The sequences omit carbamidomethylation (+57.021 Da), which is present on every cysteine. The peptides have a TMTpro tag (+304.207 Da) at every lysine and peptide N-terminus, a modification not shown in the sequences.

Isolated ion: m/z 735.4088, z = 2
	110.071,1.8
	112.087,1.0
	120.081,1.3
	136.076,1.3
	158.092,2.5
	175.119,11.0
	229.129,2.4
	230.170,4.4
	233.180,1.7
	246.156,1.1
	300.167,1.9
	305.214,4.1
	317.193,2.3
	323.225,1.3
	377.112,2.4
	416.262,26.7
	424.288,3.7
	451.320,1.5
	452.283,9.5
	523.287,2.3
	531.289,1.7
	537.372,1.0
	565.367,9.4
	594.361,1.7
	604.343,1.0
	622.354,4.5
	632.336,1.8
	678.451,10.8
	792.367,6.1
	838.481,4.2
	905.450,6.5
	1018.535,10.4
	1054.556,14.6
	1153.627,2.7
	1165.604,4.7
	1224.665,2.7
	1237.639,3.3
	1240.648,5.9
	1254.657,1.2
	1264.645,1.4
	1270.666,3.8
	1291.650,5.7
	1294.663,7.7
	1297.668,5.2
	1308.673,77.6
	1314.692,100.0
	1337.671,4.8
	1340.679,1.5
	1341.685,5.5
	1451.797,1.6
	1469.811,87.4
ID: FLICTDVAAR [confident, 99%]
Mods: only the fixed ones
Mass error: -0.2 ppm
Explained intensity: 48%
Precursor neutral mass: 1468.803 Da
Stretches of unproven order: none
Ions assigned: p (1469.811), y4 (416.262), b6 (1054.556), y1 (175.119), b3 (678.451), y9 (1018.535), b1 (452.283), b2 (565.367), y8 (905.450), y7 (792.367), b4 (838.481), whole tag (305.214), a1 (424.288), b8 (1224.665), b7 (1153.627), y1-NH3 (158.092), internal CTD (377.112), y2-NH3 (229.129), y3 (317.193), y3-NH3 (300.167), y6 (632.336), y5 (531.289), imm. F (120.081), y2 (246.156), a2 (537.372), imm. R-NH3 (112.087)

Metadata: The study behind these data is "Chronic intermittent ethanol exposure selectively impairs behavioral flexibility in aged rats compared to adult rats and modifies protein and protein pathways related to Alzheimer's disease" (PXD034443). The sample under study is from Rattus norvegicus. Protease used: trypsin. Run on Q Exactive HF.